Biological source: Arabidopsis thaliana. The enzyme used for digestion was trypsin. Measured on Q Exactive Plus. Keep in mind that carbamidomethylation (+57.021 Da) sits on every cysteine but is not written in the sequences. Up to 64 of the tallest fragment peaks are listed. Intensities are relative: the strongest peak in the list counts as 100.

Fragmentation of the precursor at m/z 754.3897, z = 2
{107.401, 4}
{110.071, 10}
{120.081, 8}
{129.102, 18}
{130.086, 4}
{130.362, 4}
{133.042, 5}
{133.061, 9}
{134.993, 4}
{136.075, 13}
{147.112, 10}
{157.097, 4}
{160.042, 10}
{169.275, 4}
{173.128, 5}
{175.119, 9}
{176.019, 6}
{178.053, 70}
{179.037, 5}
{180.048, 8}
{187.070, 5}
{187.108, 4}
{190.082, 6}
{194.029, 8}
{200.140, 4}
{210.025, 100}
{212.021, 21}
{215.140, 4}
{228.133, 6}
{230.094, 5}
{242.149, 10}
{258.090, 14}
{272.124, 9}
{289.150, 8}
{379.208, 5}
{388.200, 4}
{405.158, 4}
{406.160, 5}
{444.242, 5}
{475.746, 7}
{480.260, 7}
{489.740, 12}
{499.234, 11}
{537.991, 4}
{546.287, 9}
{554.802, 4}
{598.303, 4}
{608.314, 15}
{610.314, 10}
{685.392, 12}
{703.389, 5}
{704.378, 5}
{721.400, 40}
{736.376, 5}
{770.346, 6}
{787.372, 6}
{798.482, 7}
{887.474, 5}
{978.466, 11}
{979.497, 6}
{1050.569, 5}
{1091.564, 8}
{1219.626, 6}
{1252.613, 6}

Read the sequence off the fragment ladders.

The precursor appears at m/z 754.3897 with charge 2+; its neutral mass is 1506.765 Da.

From a start of water plus a proton (19.018), the y ions read from the C-terminal end:
y1 133.061: +114.043 = N
y2 190.082: +57.021 = G
y3 289.150: +99.068 = V
y? 787.372: +498.222 = a gap, not read here
What remains between the final y ion and the whole peptide (MH+)? 720.40 = a gap, not read here

The b series is read from the N-terminus and starts from a proton (1.007):
b2 242.149: +241.142 = a gap consistent with L/I + Q
b3 379.208: +137.059 = H
b4 480.260: +101.052 = T
b5 608.314: +128.054 = Q
b6 721.400: +113.086 = L/I
b? 1091.564: +370.164 = a gap, not read here
b? 1219.626: +128.062 = Q
(MH+ - H2O) less the final b ion: 270.14 = a gap consistent with N + R

Combined: [gap 241.142]HTQL[gap 370.164]QVGN. These steps give only the mass of each gap. L is written for L/I.

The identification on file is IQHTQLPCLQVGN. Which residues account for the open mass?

241.142 Da is IQ, whose residues add up to 241.143.
370.164 Da is PC[Carbamidomethyl]L, whose residues add up to 370.167.
Whole peptide: calculated 1506.761 Da, measured 1506.765.

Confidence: confident, 99%
Fragment annotation: 721.400 = b6; 608.314 = b5; 489.740 = b8²⁺; 499.234 = int(QLPC); 242.149 = b2; 610.314 = b10²⁺; 110.071 = Imm-H; 272.124 = y3-NH3; 133.061 = y1; 546.287 = b9²⁺; 1091.564 = b9; 289.150 = y3; 480.260 = b4; 770.346 = y7-NH3; 1219.626 = b10; 787.372 = y7; 190.082 = y2; 379.208 = b3; 703.389 = b6-H2O; 133.042 = Imm-C(cam); 704.378 = b6-NH3; 598.303 = int(PCLQV)